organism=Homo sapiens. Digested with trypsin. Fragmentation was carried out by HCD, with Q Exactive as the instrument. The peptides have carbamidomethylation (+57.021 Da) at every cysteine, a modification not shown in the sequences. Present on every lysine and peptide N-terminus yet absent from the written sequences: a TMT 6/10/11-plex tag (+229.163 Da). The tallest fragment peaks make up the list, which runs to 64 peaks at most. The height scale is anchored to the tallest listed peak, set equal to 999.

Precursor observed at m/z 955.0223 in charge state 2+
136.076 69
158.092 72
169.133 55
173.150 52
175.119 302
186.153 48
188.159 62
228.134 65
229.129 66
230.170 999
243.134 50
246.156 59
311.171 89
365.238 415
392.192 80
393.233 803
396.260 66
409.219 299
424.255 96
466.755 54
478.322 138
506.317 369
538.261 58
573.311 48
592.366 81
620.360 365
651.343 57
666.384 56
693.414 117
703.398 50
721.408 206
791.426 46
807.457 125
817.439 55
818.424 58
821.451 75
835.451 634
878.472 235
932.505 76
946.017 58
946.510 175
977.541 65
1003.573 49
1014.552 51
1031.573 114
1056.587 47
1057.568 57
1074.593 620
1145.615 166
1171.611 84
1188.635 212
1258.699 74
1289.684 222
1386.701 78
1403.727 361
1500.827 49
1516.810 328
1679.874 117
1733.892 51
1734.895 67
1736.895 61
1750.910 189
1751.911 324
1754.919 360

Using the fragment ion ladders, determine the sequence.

Taking the precursor at m/z 955.0223 with its charge of 2+, we get a neutral mass of 1908.030 Da.

y ions in order from the C-terminus, measured from water plus a proton (19.018):
y1 175.119: +156.101 = R
y2 246.156: +71.037 = A
y3 409.219: +163.063 = Y
y4 538.261: +129.042 = E
y5 651.343: +113.082 = L/I
y7 821.451: +170.108 = a gap, perhaps A + V, or G + L/I
y8 878.472: +57.021 = G
y9 977.541: +99.069 = V
y10 1074.593: +97.052 = P
y11 1188.635: +114.042 = N
y12 1289.684: +101.049 = T
y13 1403.727: +114.043 = N
y14 1516.810: +113.083 = L/I
What is left from the last y ion to MH+: 392.23 = Y with the terminal +229.16

b series from the N-terminal end, starting value H+ (1.007):
b1 393.233: +392.226 = Y with the terminal +229.16
b2 506.317: +113.084 = L/I
b3 620.360: +114.043 = N
b4 721.408: +101.048 = T
b5 835.451: +114.043 = N
b6 932.505: +97.054 = P
b7 1031.573: +99.068 = V
b(n) 1145.615: +114.042 = possibly N, or G + G
b(n) 1258.699: +113.084 = L/I
b(n) 1500.827: +242.128 = a gap, perhaps E + L/I
Delta mass, final b ion to full peptide (MH+ minus water): 390.20 = an unread stretch

Joining the ladders at b 1145.615 and y 821.451: 57.02 = G

Peptide match YLNTNPVGGLLEYAR; calc. mass 1908.031 Da. Telling L from I takes more than these masses.

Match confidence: 0.99
Fragment assignments: y1 = 175.119 | y2 = 246.156 | y3 = 409.219 | y4 = 538.261 | y5 = 651.343 | y7 = 821.451 | y8 = 878.472 | y9 = 977.541 | y10 = 1074.593 | y11 = 1188.635 | y12 = 1289.684 | y13 = 1403.727 | y14 = 1516.810 | b1 = 393.233 | b2 = 506.317 | b3 = 620.360 | b4 = 721.408 | b5 = 835.451 | b6 = 932.505 | b7 = 1031.573 | b9 = 1145.615 | b10 = 1258.699 | b12 = 1500.827 | y1-NH3 = 158.092 | y2-NH3 = 229.129 | y3-NH3 = 392.192 | y10-H2O = 1056.587 | y10-NH3 = 1057.568 | y11-NH3 = 1171.611 | y13-NH3 = 1386.701 | b4-H2O = 703.398 | b5-H2O = 817.439 | b5-NH3 = 818.424 | b7-NH3 = 1014.552 | a1 = 365.238 | a2 = 478.322 | a3 = 592.366 | a4 = 693.414 | a5 = 807.457 | a7 = 1003.573 | prec-H2O(2+) = 946.017 | prec-NH3(2+) = 946.510 | int(LN) = 228.134 | int(LE) = 243.134 | int(NPV) = 311.171 | int(PVGGL) = 424.255 | Y immonium = 136.076 | whole tag = 230.170